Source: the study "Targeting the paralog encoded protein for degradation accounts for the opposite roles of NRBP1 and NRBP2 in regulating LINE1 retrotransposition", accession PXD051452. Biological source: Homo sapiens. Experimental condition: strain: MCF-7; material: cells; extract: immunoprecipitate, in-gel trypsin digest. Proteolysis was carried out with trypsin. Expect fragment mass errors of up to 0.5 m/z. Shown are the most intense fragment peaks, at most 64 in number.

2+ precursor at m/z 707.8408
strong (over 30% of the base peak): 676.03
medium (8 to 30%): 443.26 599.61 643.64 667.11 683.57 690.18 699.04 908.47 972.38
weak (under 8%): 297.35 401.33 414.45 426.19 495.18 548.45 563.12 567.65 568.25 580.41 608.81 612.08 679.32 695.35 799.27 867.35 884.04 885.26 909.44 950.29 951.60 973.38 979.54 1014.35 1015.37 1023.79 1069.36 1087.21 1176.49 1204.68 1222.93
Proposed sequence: not identified
Neutral mass: 1413.667 Da